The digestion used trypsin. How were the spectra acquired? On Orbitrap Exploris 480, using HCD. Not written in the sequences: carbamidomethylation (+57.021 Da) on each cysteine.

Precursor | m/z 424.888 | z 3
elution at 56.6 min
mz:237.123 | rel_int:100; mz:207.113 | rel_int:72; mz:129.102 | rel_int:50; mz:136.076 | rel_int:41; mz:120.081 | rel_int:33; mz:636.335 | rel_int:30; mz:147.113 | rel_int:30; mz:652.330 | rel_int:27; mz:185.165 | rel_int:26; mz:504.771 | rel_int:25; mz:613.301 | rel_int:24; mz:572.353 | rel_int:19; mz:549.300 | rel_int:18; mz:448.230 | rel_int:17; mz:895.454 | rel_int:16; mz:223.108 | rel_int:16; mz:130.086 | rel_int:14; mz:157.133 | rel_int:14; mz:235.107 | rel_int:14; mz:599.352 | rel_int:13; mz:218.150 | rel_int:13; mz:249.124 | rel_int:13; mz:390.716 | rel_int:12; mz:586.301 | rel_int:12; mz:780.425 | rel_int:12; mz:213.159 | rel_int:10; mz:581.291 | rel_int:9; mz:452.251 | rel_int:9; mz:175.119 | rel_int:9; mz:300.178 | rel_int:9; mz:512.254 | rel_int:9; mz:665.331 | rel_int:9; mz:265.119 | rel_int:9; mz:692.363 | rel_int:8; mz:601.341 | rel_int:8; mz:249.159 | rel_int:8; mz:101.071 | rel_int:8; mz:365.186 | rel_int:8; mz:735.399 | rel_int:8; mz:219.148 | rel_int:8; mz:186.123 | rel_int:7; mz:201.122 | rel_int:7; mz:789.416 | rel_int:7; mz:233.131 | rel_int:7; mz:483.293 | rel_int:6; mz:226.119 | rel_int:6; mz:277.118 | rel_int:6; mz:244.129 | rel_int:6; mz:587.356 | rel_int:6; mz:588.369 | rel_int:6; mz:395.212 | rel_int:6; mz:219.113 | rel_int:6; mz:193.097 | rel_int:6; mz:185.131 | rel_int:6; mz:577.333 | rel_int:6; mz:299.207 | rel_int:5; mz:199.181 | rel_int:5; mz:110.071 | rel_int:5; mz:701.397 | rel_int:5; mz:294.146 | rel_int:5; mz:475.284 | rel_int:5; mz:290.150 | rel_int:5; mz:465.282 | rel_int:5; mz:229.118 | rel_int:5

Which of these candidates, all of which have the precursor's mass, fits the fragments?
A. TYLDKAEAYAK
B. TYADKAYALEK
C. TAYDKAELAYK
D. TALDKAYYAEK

Answer: A, TYLDKAEAYAK.

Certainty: 99%
Peak annotations:
- 129.102: y(1)-H2O
- 130.086: y(1)-NH3
- 136.076: imm Y
- 147.113: y(1)
- 201.122: y(2)-NH3
- 218.150: y(2)
- 237.123: a(2)
- 265.119: b(2)
- 390.716: y(7)++
- 448.230: y(8)++
- 452.251: y(4)
- 504.771: y(9)++
- 581.291: y(5)
- 586.301: y(10)++
- 652.330: y(6)
- 692.363: b(6)
- 780.425: y(7)
- 895.454: y(8)